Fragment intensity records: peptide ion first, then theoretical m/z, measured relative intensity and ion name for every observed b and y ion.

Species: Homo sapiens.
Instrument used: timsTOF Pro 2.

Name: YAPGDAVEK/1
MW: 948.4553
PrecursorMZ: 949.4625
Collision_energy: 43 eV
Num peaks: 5
375.224 29 y3
446.261 24 y4
674.314 47 b7
715.362 100 y7
803.357 17 b8

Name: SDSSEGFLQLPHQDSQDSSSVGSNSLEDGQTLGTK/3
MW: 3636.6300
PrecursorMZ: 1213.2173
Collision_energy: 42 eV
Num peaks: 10
305.182 77 y3
519.314 77 y5
704.394 91 y7
710.263 24 b7
941.437 86 y19^2+
948.463 86 y9
1064.490 66 b10
1188.515 100 b23^2+
1287.581 77 y25^2+
1406.676 38 y14

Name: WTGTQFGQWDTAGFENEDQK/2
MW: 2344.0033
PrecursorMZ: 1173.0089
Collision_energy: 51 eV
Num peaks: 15
275.171 47 y2
446.203 40 b4
519.241 56 y4
574.262 57 b5
633.284 73 y5
721.330 57 b6
762.326 100 y6
778.352 48 b7
906.410 47 b8
909.395 31 y7
966.416 52 y8
1037.453 56 y9
1092.490 45 b9
1138.501 70 y10
1439.607 29 y12

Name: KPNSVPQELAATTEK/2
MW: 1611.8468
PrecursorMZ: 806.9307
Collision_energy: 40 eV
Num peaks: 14
226.155 50 b2
377.203 34 y3
427.230 37 b4
478.251 100 y4
526.298 55 b5
549.288 87 y5
733.409 54 y7
862.452 53 y8
880.452 37 b8
1064.573 21 b10
1087.563 52 y10
1135.611 47 b11
1273.663 57 y12
1484.759 42 y14

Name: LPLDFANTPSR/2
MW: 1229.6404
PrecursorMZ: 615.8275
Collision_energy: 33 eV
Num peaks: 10
324.228 99 b3
359.204 48 y3
439.255 85 b4
460.251 69 y4
574.294 83 y5
645.331 56 y6
792.400 67 y7
907.427 29 y8
1020.511 48 y9
1117.564 100 y10

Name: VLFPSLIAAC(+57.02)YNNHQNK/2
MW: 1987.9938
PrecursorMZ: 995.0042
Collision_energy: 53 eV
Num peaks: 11
526.273 47 y4
657.397 69 b6
912.555 40 b9
917.422 91 y7
1077.453 100 y8
1148.490 55 y9
1219.527 40 y10
1332.611 57 y11
1445.695 11 y12
1532.727 30 y13
1629.780 47 y14

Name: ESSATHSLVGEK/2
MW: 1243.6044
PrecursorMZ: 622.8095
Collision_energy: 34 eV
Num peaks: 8
545.329 71 y5
632.361 74 y6
700.290 40 b7
769.420 48 y7
813.374 53 b8
870.468 10 y8
912.442 100 b9
969.464 55 b10

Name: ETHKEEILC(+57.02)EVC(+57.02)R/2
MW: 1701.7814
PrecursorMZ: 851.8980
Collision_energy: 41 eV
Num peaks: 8
368.156 92 b3
434.218 91 y3
496.251 87 b4
625.294 100 b5
836.375 87 y6
949.459 41 y7
1078.502 62 y8
1207.545 89 y9

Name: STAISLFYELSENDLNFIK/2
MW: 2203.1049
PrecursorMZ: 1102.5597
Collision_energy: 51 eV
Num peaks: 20
260.124 39 b3
260.197 38 y2
373.208 26 b4
407.265 44 y3
460.240 61 b5
521.308 36 y4
573.324 100 b6
634.392 53 y5
720.393 86 b7
749.419 17 y6
863.462 10 y7
883.456 28 b8
992.505 50 y8
1012.499 2 b9
1079.537 59 y9
1125.583 27 b10
1192.621 32 y10
1321.663 22 y11
1484.727 20 y12
1631.795 15 y13

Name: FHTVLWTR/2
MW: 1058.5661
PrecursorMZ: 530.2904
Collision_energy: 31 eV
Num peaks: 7
285.135 100 b2
386.182 15 b3
462.246 68 y3
485.251 21 b4
575.330 29 y4
674.398 43 y5
775.446 58 y6

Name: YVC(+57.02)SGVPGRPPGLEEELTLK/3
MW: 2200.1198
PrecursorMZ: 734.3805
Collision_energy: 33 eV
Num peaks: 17
263.139 46 b2
361.245 22 y3
423.170 43 b3
431.232 40 y7^2+
474.329 10 y4
510.202 41 b4
567.223 51 b5
666.292 20 b6
719.899 38 y13^2+
735.364 3 b14^2+
768.425 89 y14^2+
817.959 100 y15^2+
846.470 75 y16^2+
889.986 39 y17^2+
970.001 52 y18^2+
974.540 17 y8
1073.520 21 b10

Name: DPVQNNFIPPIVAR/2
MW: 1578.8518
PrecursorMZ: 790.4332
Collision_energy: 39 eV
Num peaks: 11
458.309 50 y4
554.257 45 b5
555.361 60 y5
652.414 100 y6
668.300 30 b6
765.498 23 y7
815.368 49 b7
912.567 30 y8
1026.609 7 y9
1140.652 40 y10
1268.711 36 y11